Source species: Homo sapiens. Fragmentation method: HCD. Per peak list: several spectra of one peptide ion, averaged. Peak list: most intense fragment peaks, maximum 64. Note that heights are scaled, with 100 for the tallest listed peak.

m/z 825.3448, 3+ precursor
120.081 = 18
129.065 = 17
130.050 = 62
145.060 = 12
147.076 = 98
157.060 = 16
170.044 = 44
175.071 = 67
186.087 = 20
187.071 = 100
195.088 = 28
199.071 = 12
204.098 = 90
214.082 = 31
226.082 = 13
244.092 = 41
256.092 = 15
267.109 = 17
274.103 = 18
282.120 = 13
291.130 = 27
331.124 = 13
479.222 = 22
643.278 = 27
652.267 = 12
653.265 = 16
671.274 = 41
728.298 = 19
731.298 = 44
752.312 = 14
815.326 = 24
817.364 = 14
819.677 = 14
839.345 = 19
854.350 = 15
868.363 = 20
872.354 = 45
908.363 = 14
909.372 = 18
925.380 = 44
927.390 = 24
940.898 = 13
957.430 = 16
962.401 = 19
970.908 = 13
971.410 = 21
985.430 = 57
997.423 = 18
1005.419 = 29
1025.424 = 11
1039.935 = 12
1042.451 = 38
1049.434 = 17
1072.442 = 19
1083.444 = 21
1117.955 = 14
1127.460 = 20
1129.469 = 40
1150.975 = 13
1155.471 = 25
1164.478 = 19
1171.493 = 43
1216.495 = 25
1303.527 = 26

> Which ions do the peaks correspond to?
120.081	Imm-F
129.065	y1-H2O
130.050	y1-NH3
145.060	internal SG
147.076	y1
157.060	b2-H2O
175.071	b2
186.087	y2-H2O
187.071	y2-NH3
195.088	internal HG
204.098	y2
244.092	b3-H2O
267.109	internal HE
274.103	y3-NH3
282.120	internal HGS
291.130	y3
331.124	b4-H2O
479.222	internal FGHH
643.278	a7
652.267	y13^2
653.265	b7-H2O
671.274	b7
728.298	b8
731.298	y7
815.326	b9
872.354	b10
925.380	y9
940.898	b20^2
957.430	a11
962.401	y20-NH3^2
970.908	y20^2
971.410	y20^2 iso1
985.430	b11
1005.419	b21^2
1025.424	b12-NH3
1039.935	b22-H2O^2
1042.451	b12
1072.442	y10
1083.444	b23-H2O^2
1127.460	b24-NH3^2
1129.469	y11
1155.471	b25-H2O^2
1164.478	b25^2
1171.493	b13
1216.495	y12
1303.527	y13

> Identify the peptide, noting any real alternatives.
{"SSSSGQHGSGLGESSGFGHHESSSGQ": 0.99}